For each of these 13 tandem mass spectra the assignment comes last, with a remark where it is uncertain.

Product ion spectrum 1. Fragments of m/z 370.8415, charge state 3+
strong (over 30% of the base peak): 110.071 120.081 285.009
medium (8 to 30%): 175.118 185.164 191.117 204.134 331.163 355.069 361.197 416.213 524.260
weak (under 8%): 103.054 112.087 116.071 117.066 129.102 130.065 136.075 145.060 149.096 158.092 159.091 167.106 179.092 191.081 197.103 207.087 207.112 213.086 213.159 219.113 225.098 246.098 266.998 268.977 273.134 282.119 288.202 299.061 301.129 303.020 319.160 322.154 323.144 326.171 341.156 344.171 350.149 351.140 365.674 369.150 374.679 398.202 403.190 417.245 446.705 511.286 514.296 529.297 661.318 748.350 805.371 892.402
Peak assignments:
| m/z | ion |
|---|---|
| 175.118 | y1 |
| 361.197 | y2 |
| 524.260 | y3 |
| 661.318 | y4 |
| 331.163 | y4²⁺ |
| 748.350 | y5 |
| 374.679 | y5²⁺ |
| 805.371 | y6 |
| 403.190 | y6²⁺ |
| 892.402 | y7 |
| 446.705 | y7²⁺ |
| 219.113 | b2 |
| 158.092 | y1-NH3 |
| 344.171 | y2-NH3 |
| 365.674 | y5-H2O²⁺ |
| 191.117 | a2 |
| 117.066 | SG-CO internal |
| 145.060 | SG internal |
| 197.103 | SH-CO internal |
| 207.087 | SH-H2O internal |
| 225.098 | SH internal |
| 273.134 | HY-CO internal |
| 282.119 | GSH internal |
| 301.129 | HY internal |
| 322.154 | YW-CO internal |
| 350.149 | YW internal |
| 369.150 | SGSH internal |
| 110.071 | immonium H |
| 112.087 | immonium R-NH3 |
| 120.081 | immonium F |
| 136.075 | immonium Y |
| 159.091 | immonium W |
Call: AFSGSHYWR
Conf.: secure, 99%
Other candidates: none

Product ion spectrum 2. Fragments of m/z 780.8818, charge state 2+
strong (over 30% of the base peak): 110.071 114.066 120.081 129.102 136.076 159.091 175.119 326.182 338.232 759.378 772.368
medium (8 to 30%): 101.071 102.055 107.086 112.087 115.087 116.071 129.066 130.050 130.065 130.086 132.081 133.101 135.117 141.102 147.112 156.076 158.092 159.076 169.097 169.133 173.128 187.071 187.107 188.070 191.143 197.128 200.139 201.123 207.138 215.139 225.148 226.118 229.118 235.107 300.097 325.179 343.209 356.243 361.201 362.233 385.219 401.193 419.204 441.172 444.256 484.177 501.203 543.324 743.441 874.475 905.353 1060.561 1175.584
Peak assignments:
| m/z | ion |
|---|---|
| 175.119 | y1 |
| 343.209 | y3 |
| 444.256 | y4 |
| 543.324 | y5 |
| 743.441 | y7 |
| 874.475 | y8 |
| 1060.561 | y9 |
| 1175.584 | y10 |
| 501.203 | b4 |
| 905.353 | b7 |
| 158.092 | y1-NH3 |
| 326.182 | y3-NH3 |
| 484.177 | b4-NH3 |
| 772.368 | precursor-NH3²⁺ |
| 102.055 | immonium E |
| 112.087 | immonium R-NH3 |
| 159.091 | immonium W |
Call: [Carbamyl]-GERDWMSIVTPAR
Conf.: favoured, 75%
Other candidates: none

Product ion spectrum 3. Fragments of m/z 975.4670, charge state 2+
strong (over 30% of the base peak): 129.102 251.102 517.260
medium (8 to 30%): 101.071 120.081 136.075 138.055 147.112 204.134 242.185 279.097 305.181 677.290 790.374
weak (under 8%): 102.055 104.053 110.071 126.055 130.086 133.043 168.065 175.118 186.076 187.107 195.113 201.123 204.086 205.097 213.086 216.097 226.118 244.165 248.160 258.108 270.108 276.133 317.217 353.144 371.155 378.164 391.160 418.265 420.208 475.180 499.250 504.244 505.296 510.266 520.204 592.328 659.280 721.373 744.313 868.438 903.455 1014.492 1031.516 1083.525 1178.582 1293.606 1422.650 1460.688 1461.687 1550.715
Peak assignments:
| m/z | ion |
|---|---|
| 147.112 | y1 |
| 248.160 | y2 |
| 305.181 | y3 |
| 420.208 | y4 |
| 517.260 | y5 |
| 677.290 | y6 |
| 790.374 | y7 |
| 903.455 | y8 |
| 1031.516 | y9 |
| 1178.582 | y10 |
| 1293.606 | y11 |
| 1422.650 | y12 |
| 1550.715 | y13 |
| 129.102 | y1-H2O |
| 130.086 | y1-NH3 |
| 499.250 | y5-H2O |
| 659.280 | y6-H2O |
| 1014.492 | y9-NH3 |
| 510.266 | b4-H2O |
| 270.108 | PDG internal |
| 371.155 | PDGT internal |
| 391.160 | DFQ internal |
| 504.244 | DFQL internal |
| 520.204 | QEDF internal |
| 101.071 | immonium Q |
| 102.055 | immonium E |
| 120.081 | immonium F |
| 133.043 | immonium C(cam) |
Call: [Carbamyl]-DLKQEDFQLLC[Carbamidomethyl]PDGTK
Conf.: favoured, 65%
Other candidates: DLK[Carbamyl]QEDFQLLC[Carbamidomethyl]PDGTK, outside chance, 25%

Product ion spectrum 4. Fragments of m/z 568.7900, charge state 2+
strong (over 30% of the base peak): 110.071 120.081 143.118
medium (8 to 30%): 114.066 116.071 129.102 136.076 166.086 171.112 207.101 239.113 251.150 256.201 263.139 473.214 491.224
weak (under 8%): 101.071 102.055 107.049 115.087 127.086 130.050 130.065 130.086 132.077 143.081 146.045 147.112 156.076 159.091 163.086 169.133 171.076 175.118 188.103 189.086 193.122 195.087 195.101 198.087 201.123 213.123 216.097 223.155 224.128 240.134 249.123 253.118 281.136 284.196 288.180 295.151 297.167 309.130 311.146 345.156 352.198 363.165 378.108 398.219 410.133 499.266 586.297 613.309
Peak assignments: none
Call: not identified

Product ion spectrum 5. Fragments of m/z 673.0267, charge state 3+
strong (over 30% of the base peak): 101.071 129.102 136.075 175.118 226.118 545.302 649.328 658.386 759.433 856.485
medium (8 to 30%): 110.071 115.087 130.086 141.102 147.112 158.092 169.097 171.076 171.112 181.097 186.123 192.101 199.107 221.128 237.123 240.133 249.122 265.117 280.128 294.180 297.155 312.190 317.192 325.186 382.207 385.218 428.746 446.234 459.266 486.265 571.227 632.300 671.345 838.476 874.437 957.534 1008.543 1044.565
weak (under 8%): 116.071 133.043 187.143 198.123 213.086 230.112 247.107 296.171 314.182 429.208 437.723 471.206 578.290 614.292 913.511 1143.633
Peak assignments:
| m/z | ion |
|---|---|
| 175.118 | y1 |
| 317.192 | y3 |
| 446.234 | y4 |
| 545.302 | y5 |
| 658.386 | y6 |
| 759.433 | y7 |
| 856.485 | y8 |
| 428.746 | y8²⁺ |
| 957.534 | y9 |
| 1044.565 | y10 |
| 1143.633 | y11 |
| 265.117 | b2 |
| 578.290 | b4 |
| 649.328 | b5 |
| 874.437 | b7 |
| 437.723 | b7²⁺ |
| 158.092 | y1-NH3 |
| 429.208 | y4-NH3 |
| 838.476 | y8-H2O |
| 247.107 | b2-H2O |
| 632.300 | b5-NH3 |
| 671.345 | b12-H2O²⁺ |
| 237.123 | a2 |
| 141.102 | AP-CO internal |
| 169.097 | AP internal |
| 171.112 | TP-CO internal |
| 181.097 | TP-H2O internal |
| 198.123 | PQ-CO internal |
| 199.107 | TP internal |
| 226.118 | PQ internal |
| 230.112 | TQ internal |
| 294.180 | PTL-H2O internal |
| 297.155 | APQ internal |
| 312.190 | PTL internal |
| 314.182 | QK[Carbamidomethyl] internal |
| 325.186 | PQV internal |
| 385.218 | QK[Carbamidomethyl]A internal |
| 486.265 | TQK[Carbamidomethyl]A internal |
| 101.071 | immonium Q |
| 136.075 | immonium Y |
Call: YTQK[Carbamidomethyl]APQVSTPTLVEAAR
Conf.: uncertain, 60%
Other candidates: [Carbamidomethyl]-YTQKAPQVSTPTLVEAAR, outside chance, 10%

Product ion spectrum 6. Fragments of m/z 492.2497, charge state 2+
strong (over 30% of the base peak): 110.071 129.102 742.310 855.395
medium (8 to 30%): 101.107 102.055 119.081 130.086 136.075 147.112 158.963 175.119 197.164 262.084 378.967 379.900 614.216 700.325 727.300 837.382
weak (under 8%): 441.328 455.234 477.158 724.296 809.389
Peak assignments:
| m/z | ion |
|---|---|
| 147.112 | y1 |
| 742.310 | y6 |
| 855.395 | y7 |
| 700.325 | b6 |
| 837.382 | b7 |
| 129.102 | y1-H2O |
| 130.086 | y1-NH3 |
| 724.296 | y6-H2O |
| 101.107 | a1 |
| 809.389 | a7 |
| 110.071 | immonium H |
| 136.075 | immonium Y |
Call: KLGSYEHK plus a sodium ion in place of a proton (+21.982 Da), site not determined
Conf.: probable, 90%
Other candidates: none

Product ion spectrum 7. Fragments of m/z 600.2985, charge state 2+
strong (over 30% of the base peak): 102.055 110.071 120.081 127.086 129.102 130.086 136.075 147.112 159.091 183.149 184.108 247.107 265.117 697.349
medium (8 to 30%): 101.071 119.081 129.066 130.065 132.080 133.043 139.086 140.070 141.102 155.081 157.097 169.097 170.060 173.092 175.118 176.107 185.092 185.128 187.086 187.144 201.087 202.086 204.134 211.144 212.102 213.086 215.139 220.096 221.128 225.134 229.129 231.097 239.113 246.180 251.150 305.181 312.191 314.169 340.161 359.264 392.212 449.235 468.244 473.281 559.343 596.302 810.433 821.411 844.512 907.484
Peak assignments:
| m/z | ion |
|---|---|
| 147.112 | y1 |
| 305.181 | y3 |
| 392.212 | y4 |
| 449.235 | y5 |
| 596.302 | y6 |
| 697.349 | y7 |
| 810.433 | y8 |
| 907.484 | y9 |
| 129.102 | y1-H2O |
| 130.086 | y1-NH3 |
| 102.055 | a1 |
| 265.117 | a2 |
| 312.191 | PLT internal |
| 120.081 | immonium F |
| 136.075 | immonium Y |
Call: EYPLTFGSGTK
Conf.: secure, 99%
Other candidates: none

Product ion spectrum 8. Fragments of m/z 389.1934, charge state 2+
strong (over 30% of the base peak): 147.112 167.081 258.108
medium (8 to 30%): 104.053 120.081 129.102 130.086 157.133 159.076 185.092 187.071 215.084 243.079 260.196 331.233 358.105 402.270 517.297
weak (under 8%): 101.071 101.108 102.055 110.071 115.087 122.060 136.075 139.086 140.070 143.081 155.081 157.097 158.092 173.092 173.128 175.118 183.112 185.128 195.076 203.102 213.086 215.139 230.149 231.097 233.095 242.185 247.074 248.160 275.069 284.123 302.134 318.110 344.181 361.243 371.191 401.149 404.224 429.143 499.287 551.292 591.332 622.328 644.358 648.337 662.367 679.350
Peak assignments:
| m/z | ion |
|---|---|
| 147.112 | y1 |
| 260.196 | y2 |
| 331.233 | y3 |
| 402.270 | y4 |
| 517.297 | y5 |
| 648.337 | y6 |
| 129.102 | y1-H2O |
| 130.086 | y1-NH3 |
| 242.185 | y2-H2O |
| 499.287 | y5-H2O |
| 243.079 | b2-H2O |
| 358.105 | b3-H2O |
| 429.143 | b4-H2O |
| 102.055 | a1 |
| 233.095 | a2 |
| 258.108 | DAA internal |
| 318.110 | MDA internal |
| 371.191 | DAAL internal |
| 101.108 | immonium K |
| 104.053 | immonium M |
Call: EMDAALK
Conf.: secure, 99%
Other candidates: none

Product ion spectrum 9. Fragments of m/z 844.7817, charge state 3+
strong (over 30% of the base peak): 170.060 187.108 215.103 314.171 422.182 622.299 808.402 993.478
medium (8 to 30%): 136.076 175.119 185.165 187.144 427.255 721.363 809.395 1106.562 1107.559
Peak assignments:
| m/z | ion |
|---|---|
| 175.119 | y1 |
| 422.182 | y3 |
| 622.299 | y5 |
| 721.363 | y6 |
| 808.402 | y7 |
| 993.478 | y9 |
| 1106.562 | y10 |
| 215.103 | b2 |
| 314.171 | b3 |
| 427.255 | b4 |
| 187.108 | a2 |
| 1107.559 | y10+i |
Call: DVVLTQTPSILSATIGQSVSISC[Carbamidomethyl]R
Conf.: probable, 90%
Other candidates: none

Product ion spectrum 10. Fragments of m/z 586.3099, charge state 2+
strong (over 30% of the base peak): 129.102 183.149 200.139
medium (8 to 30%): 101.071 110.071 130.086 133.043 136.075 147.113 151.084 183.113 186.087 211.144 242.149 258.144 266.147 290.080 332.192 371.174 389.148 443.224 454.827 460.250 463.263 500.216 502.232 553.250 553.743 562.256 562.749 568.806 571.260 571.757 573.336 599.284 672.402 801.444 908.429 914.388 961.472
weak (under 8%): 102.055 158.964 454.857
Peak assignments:
| m/z | ion |
|---|---|
| 147.113 | y1 |
| 332.192 | y3 |
| 460.250 | y4 |
| 573.336 | y5 |
| 672.402 | y6 |
| 801.444 | y7 |
| 961.472 | y8 |
| 211.144 | b2 |
| 371.174 | b3 |
| 500.216 | b4 |
| 599.284 | b5 |
| 129.102 | y1-H2O |
| 130.086 | y1-NH3 |
| 258.144 | y2-NH3 |
| 443.224 | y4-NH3 |
| 183.149 | a2 |
| 186.087 | QG internal |
| 242.149 | LQ internal |
| 290.080 | C[Carbamidomethyl]E internal |
| 389.148 | C[Carbamidomethyl]EV internal |
| 502.232 | LC[Carbamidomethyl]EV internal |
| 101.071 | immonium Q |
| 102.055 | immonium E |
| 133.043 | immonium C(cam) |
Call: PLC[Carbamidomethyl]EVLQGQK
Conf.: secure, 99%
Other candidates: none

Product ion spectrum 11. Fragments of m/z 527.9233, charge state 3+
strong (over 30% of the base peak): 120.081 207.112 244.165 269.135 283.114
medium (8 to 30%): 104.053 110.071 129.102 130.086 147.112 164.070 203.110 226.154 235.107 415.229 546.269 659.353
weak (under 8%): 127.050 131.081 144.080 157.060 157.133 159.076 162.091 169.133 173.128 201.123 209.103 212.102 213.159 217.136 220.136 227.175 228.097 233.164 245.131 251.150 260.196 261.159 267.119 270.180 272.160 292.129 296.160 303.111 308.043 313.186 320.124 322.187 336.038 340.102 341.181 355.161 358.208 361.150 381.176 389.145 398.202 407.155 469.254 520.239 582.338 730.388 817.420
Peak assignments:
| m/z | ion |
|---|---|
| 147.112 | y1 |
| 244.165 | y2 |
| 358.208 | y3 |
| 415.229 | y4 |
| 546.269 | y5 |
| 659.353 | y6 |
| 730.388 | y7 |
| 817.420 | y8 |
| 235.107 | b2 |
| 292.129 | b3 |
| 407.155 | b4 |
| 520.239 | b5 |
| 129.102 | y1-H2O |
| 130.086 | y1-NH3 |
| 226.154 | y2-H2O |
| 341.181 | y3-NH3 |
| 398.202 | y4-NH3 |
| 389.145 | b4-H2O |
| 207.112 | a2 |
| 131.081 | SA-CO internal |
| 159.076 | SA internal |
| 173.128 | LS-CO internal |
| 201.123 | LS internal |
| 212.102 | NP internal |
| 217.136 | IM-CO internal |
| 245.131 | IM internal |
| 272.160 | SAI internal |
| 303.111 | MGN internal |
| 320.124 | FGD internal |
| 104.053 | immonium M |
| 120.081 | immonium F |
Call: SFGDLSSASAIMGNPK
Conf.: secure, 99%
Other candidates: none

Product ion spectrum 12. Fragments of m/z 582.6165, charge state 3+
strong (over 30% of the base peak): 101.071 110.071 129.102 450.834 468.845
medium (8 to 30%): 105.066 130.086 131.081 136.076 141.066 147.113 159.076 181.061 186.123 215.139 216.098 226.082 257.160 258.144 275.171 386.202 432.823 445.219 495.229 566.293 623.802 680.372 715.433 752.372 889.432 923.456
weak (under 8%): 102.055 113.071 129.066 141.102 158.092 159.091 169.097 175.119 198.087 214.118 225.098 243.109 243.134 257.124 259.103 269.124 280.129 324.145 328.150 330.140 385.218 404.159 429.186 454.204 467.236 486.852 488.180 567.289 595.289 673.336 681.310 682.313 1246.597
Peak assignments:
| m/z | ion |
|---|---|
| 147.113 | y1 |
| 275.171 | y2 |
| 566.293 | y4 |
| 752.372 | y5 |
| 889.432 | y6 |
| 445.219 | y6²⁺ |
| 595.289 | y9²⁺ |
| 1246.597 | y10 |
| 623.802 | y10²⁺ |
| 673.336 | y11²⁺ |
| 159.076 | b2 |
| 129.102 | y1-H2O |
| 130.086 | y1-NH3 |
| 257.160 | y2-H2O |
| 258.144 | y2-NH3 |
| 385.218 | y3-H2O |
| 386.202 | y3-NH3 |
| 141.066 | b2-H2O |
| 269.124 | b3-H2O |
| 131.081 | a2 |
| 259.103 | GSN internal |
| 330.140 | SQN internal |
| 101.071 | immonium Q |
| 110.071 | immonium H |
| 136.076 | immonium Y |
| 159.091 | immonium W |
Call: ASQNVGSNVHWYQQK
Conf.: favoured, 75%
Other candidates: none

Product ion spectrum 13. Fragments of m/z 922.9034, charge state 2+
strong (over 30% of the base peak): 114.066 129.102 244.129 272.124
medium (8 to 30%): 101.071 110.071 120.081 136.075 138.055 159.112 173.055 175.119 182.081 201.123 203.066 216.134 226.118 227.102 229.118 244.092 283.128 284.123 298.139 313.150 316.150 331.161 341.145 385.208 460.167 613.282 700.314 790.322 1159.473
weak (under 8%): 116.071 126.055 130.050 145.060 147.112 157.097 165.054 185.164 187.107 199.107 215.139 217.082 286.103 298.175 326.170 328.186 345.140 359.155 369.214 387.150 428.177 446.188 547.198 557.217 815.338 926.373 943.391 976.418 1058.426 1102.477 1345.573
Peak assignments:
| m/z | ion |
|---|---|
| 182.081 | y1 |
| 283.128 | y2 |
| 613.282 | y5 |
| 700.314 | y6 |
| 815.338 | y7 |
| 943.391 | y8 |
| 1058.426 | y9 |
| 1159.473 | y10 |
| 1345.573 | y12 |
| 173.055 | b2 |
| 272.124 | b3 |
| 385.208 | b4 |
| 926.373 | y8-NH3 |
| 145.060 | a2 |
| 244.129 | a3 |
| 298.139 | LDS-H2O internal |
| 313.150 | DSK-H2O internal |
| 316.150 | LDS internal |
| 328.186 | VLD internal |
| 331.161 | DSK internal |
| 345.140 | TDQ internal |
| 446.188 | DSKD internal |
| 460.167 | TDQD internal |
| 101.071 | immonium Q |
| 136.075 | immonium Y |
Call: DGVLDSVTDQDSKDSTY
Conf.: secure, 99%
Other candidates: none

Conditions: Organism: Rattus norvegicus. Digested with trypsin.